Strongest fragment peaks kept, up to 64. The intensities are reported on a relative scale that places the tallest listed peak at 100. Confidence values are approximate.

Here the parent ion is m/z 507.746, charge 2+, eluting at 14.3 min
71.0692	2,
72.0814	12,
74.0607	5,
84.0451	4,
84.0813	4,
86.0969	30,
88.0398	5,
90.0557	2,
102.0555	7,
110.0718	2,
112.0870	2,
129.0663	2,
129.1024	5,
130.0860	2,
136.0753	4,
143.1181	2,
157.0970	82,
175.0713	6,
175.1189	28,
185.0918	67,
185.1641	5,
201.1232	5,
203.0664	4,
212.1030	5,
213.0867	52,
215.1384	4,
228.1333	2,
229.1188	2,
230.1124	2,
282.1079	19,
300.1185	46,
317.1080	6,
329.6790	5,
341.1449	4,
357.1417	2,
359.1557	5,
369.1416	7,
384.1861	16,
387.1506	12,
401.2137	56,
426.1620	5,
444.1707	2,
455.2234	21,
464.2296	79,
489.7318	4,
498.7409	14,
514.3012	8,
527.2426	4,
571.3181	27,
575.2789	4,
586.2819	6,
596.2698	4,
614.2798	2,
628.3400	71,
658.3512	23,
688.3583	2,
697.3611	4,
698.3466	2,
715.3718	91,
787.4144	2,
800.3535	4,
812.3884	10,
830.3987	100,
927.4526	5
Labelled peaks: 175.1189: y1, 401.2137: y3, 514.3012: y4, 571.3181: y5, 628.3400: y6, 715.3718: y7, 830.3987: y8, 927.4526: y9, 464.2296: y9^2+, 185.0918: b2, 300.1185: b3, 387.1506: b4, 444.1707: b5, 614.2798: b7, 384.1861: y3-NH3, 697.3611: y7-H2O, 698.3466: y7-NH3, 812.3884: y8-H2O, 455.2234: y9-H2O^2+, 282.1079: b3-H2O, 369.1416: b4-H2O, 426.1620: b5-H2O, 596.2698: b7-H2O, 157.0970: a2, 359.1557: a4, 586.2819: a7, 498.7409: precursor-H2O^2+, 175.0713: int. DS-CO, 203.0664: int. DS, 213.0867: int. PD, 228.1333: int. GGL, 317.1080: int. DSGG, 357.1417: int. PDSG, 527.2426: int. PDSGGL, 84.0451: Imm-E-H2O, 86.0969: Imm-L/I, 88.0398: Imm-D, 102.0555: Imm-E, 112.0870: Imm-R-NH3
Peptide: SPDSGGLPER, 99%
Mods: none
Calculated monoisotopic mass: 1013.4778 Da
Protein: Far upstream element-binding protein 2 (KHSRP, Q92945)
Protein's organism: Homo sapiens
Observed mass: 1013.477 Da
Order not fixed by the main ion series: P8-E9

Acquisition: Sample organism: Homo sapiens. Experimental condition: run type: fraction series; strain: Hep3B; material: cells; health: hepatocellular carcinoma; method: Q Exactive, data-dependent LC-MS/MS; fraction: fraction 15. Fragmentation mode: HCD.